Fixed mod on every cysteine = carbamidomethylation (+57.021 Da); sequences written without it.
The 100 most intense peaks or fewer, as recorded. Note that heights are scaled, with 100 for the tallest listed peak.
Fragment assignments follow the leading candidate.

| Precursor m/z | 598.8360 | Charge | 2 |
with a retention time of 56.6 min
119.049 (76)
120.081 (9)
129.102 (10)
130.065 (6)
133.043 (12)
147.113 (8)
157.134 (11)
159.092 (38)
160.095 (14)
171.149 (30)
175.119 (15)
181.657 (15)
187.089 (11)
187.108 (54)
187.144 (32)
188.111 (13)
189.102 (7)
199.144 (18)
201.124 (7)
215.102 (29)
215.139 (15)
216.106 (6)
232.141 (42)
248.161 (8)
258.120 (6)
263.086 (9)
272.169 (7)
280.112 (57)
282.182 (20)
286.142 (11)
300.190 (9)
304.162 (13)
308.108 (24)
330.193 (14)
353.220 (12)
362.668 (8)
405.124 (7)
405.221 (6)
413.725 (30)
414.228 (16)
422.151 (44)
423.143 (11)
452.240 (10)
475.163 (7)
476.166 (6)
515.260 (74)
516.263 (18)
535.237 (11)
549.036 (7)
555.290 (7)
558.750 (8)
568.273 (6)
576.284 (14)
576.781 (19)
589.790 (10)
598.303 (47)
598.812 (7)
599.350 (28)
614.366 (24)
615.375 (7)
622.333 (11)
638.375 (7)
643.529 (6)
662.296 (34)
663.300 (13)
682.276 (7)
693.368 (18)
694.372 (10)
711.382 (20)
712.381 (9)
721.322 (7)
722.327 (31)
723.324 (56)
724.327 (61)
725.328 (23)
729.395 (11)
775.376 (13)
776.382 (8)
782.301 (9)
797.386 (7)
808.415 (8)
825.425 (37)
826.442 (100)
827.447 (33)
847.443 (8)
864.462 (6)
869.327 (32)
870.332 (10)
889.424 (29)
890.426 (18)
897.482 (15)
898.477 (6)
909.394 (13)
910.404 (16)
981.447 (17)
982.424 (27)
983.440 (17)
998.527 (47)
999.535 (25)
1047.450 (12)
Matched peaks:
826.442	y8
998.527	y10
827.447	y8 13C
171.149	a2
413.725	y8²⁺
999.535	y10 13C
614.366	y6
711.382	y7-H2O
282.182	b3-H2O
199.144	b2
414.228	y8²⁺ 13C
175.119	y1
897.482	y9
353.220	b4-H2O
729.395	y7
712.381	y7-H2O 13C
300.190	b3
272.169	y2
Proposed sequence: VVTAPDGTALPR
Probability: 99%
Close rivals: none in contention
Theoretical neutral mass: 1195.6561 Da; Bonds covered: 7 of 11; Source protein: Precorrin-6A reductase (cobK, P9WP89); Residues the ladder does not order: G7-L10
Likely co-fragmented peptide: CFNIM[Oxidation]PADGR (2+), giving y2 232.141, b2 308.108, b3 422.151, y5 515.260, b4 535.237, y6 662.296, y7 775.376, y8 889.424

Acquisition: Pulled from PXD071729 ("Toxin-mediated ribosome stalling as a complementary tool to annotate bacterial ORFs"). The sample under study is from Mycobacterium tuberculosis H37Rv. Cultures induced with anhydrotetracycline 36 h, labelled with azidohomoalanine 12 h; newly synthesized proteins captured on alkyne click-chemistry resin, on-column trypsin digestion; label-free LC-MS/MS on Orbitrap Eclipse. Protease used: trypsin. The measurements were made on Orbitrap Eclipse.